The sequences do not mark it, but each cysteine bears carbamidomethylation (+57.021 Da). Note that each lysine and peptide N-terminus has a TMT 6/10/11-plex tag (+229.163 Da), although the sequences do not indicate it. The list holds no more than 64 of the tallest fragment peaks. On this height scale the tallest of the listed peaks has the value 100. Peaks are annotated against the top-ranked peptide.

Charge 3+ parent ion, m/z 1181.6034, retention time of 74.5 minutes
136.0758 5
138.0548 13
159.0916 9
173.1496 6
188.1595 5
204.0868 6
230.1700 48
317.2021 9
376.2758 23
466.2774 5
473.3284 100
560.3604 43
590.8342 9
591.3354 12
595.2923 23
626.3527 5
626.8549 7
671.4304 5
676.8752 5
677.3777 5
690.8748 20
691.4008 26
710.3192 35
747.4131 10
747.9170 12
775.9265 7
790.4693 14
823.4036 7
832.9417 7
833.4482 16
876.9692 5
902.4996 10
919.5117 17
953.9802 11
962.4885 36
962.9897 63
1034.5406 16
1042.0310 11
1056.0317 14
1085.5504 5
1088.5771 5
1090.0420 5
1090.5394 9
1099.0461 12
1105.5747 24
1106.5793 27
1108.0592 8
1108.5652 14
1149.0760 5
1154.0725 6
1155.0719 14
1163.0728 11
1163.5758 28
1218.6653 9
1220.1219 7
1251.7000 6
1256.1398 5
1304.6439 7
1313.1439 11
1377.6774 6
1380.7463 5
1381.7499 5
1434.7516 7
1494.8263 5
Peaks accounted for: 376.2758 (y_1 +K); 473.3284 (y_2 +P); 560.3604 (y_3 +S); 691.4008 (y_4 +M); 790.4693 (y_5 +V); 919.5117 (y_6 +E); 1034.5406 (y_7 +D); 1105.5747 (y_8 +A); 1218.6653 (y_9 +I); 317.2021 (b_1 +S); 595.2923 (b_3 +YD); 710.3192 (b_4 +D); 823.4036 (b_5 +L); 590.8342 (b_6(2+) +K); 1251.7000 (b_7 +A); 626.3527 (b_7(2+)); 1380.7463 (b_8 +E); 690.8748 (b_8(2+)); 747.4131 (b_9(2+) +L); 775.9265 (b_10(2+) +G); 832.9417 (b_11(2+) +N); 962.4885 (b_14(2+) +SGD); 1099.0461 (b_16(2+) +WS); 1163.0728 (b_17(2+) +Q); 953.9802 (b_14-17(2+)); 1090.0420 (b_16-18(2+)); 1090.5394 (b_16-17(2+)); 1154.0725 (b_17-18(2+)); 671.4304 (internal LKAE); 136.0758 (Imm-Y); 159.0916 (Imm-W); 230.1700 (intact tag); 591.3354 (b_6(2+) 13C); 626.8549 (b_7(2+) 13C); 747.9170 (b_9(2+) 13C); 962.9897 (b_14(2+) 13C); 1106.5793 (y_8 13C); 1163.5758 (b_17(2+) 13C); 1381.7499 (b_8 13C)
Candidate: SYDDLKAELGNSGDWSQIADEVMSPK (confidence 99%)
Mods: only the fixed ones
Calculated monoisotopic mass: 3541.7855 Da
Precursor error: +0.8 ppm
Intensity explained: 78%
Bond coverage: 21 of 25
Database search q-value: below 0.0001
From protein: Villin-1 (Vil1, Q62468)
Species: Mus musculus
Order taken from the database: Y2-D3, S12-D14, W15-S16

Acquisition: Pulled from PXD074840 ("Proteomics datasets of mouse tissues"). In terms of species, the sample is from Mus musculus. Recorded for this sample: strain: C57BL/6N; sex: male and female mixed in TMT set. Proteolysis: trypsin. Setup: Orbitrap Exploris 240, HCD.